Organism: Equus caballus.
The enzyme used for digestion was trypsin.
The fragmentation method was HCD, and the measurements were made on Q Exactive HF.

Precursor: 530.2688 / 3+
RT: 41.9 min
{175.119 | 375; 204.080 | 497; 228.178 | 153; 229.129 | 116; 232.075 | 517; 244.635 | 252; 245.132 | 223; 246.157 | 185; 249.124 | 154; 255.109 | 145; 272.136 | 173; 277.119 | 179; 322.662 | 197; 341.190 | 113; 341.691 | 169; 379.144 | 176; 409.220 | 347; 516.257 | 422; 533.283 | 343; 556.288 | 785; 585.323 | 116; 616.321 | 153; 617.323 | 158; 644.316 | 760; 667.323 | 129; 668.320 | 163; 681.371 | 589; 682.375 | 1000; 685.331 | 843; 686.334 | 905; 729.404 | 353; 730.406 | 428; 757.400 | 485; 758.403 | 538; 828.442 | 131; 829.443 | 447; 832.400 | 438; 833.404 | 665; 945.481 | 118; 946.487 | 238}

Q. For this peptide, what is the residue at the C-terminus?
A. R, arginine.

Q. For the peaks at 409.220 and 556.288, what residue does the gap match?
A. That is a gap of 147.068, so it matches phenylalanine (F) (residue mass 147.068).

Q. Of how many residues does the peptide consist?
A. A total of 12 residues.

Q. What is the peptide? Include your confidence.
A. DRPFQLFEFYAR, 99%

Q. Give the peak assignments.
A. y1 175.119; y2-17 229.129; y2 246.157; b2-17 255.109; b2 272.136; b5^2 322.662; a3 341.190; y3 409.220; b4 516.257; y4 556.288; a5 616.321; b5 644.316; y5-18 667.323; y5 685.331; a6 729.404; b6 757.400; y6 832.400; y7 945.481

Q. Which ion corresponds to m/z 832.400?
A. The peak at m/z 832.400 comes from y6, that is, the last 6 residues (FEFYAR), charge 1+.

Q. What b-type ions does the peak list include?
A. b2, b4, b5 and b6.